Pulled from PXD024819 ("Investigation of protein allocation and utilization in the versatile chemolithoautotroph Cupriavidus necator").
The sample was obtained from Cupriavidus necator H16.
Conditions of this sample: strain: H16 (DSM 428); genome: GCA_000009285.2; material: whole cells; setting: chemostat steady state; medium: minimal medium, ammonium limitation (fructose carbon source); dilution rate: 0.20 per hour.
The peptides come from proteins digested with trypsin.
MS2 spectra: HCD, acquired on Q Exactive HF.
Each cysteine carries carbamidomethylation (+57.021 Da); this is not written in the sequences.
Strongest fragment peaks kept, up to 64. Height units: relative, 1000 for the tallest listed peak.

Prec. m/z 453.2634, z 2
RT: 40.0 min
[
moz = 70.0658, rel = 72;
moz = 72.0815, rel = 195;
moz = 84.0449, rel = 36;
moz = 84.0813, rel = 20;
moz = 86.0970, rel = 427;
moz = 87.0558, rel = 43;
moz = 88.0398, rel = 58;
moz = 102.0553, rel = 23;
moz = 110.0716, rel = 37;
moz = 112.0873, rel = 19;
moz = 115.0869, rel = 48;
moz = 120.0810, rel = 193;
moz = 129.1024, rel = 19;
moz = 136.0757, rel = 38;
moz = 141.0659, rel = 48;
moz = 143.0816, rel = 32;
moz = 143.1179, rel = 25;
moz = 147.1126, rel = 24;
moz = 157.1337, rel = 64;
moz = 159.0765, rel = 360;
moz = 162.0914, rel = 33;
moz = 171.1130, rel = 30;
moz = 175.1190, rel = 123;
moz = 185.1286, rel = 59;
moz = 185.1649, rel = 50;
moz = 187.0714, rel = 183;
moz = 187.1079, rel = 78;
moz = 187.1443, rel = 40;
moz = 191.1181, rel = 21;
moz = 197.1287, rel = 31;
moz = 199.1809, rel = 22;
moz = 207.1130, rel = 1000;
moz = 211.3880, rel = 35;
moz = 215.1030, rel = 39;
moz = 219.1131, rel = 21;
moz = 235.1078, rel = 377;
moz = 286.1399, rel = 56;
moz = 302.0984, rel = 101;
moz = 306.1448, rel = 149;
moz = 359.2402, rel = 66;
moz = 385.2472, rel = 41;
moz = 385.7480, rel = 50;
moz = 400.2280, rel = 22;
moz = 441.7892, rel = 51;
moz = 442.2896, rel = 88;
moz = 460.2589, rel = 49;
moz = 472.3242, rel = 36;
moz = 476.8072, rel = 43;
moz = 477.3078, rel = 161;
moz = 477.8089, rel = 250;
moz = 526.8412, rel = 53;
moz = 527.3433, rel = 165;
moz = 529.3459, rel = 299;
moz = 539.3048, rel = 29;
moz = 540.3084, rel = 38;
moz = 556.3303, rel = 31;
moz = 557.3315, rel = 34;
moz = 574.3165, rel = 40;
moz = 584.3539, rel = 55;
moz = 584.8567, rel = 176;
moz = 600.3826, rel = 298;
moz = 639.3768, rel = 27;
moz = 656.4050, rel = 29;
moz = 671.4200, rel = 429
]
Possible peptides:
  SFAAGLALR 0.99
Modified residues: none
Calculated mass: 904.5131 Da
Error: -0.9 ppm
Intensity explained: 55%
Bonds covered: 6 of 8
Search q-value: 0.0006
Protein: Septum site-determining protein MinD (minD, Q0KFI4)
Residues: 22-30
Taxon: Cupriavidus necator
Precursor neutral mass: 904.512 Da
Termini: one end was not made by the enzyme
Identified fragments: {"86.10": "imm. L/I", "112.09": "imm. R-NH3", "115.09": "int. AA-CO", "120.08": "imm. F", "143.08": "int. AA", "143.12": "int. GL-CO", "157.13": "int. LA-CO", "171.11": "int. GL", "175.12": "y1", "185.13": "int. LA", "191.12": "int. FA-CO", "207.11": "a2", "219.11": "int. FA", "235.11": "b2", "306.14": "b3", "359.24": "y3", "472.32": "y4", "529.35": "y5", "600.38": "y6", "671.42": "y7"}